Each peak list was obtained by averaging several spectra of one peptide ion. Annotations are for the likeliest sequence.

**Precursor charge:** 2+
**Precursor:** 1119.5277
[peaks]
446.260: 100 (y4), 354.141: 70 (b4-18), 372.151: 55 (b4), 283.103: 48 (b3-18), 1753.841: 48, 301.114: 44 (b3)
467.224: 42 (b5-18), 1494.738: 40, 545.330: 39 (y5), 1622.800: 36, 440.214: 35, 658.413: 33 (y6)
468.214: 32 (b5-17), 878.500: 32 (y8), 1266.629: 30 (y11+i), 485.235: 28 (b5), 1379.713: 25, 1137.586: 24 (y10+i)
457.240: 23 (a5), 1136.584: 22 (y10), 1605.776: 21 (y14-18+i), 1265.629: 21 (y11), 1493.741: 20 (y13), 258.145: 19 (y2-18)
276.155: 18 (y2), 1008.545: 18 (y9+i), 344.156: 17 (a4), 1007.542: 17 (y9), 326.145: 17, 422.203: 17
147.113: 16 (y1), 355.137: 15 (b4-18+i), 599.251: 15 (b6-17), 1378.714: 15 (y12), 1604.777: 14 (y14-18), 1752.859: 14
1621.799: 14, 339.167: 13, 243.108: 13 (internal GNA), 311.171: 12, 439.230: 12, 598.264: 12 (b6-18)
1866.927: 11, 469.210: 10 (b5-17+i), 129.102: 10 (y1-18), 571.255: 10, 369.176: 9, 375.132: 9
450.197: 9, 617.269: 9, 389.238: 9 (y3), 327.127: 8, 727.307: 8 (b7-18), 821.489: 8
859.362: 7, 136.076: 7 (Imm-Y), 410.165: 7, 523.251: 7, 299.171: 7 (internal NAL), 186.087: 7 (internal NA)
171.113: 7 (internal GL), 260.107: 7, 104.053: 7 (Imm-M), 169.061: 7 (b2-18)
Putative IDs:
#1 EGNALMQ(deam)DLEEEGYLVGLEK: 0.99
Elemental formula: C96H152N22O37S; Explained intensity: 71%; Cleavages seen: 15 of 19; From protein: Probable protein adenylyltransferase Fic (fic, P20605); Residues: 98-117; Protein's organism: Escherichia coli

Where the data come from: Organism of origin: Escherichia coli. Fragmentation mode: HCD.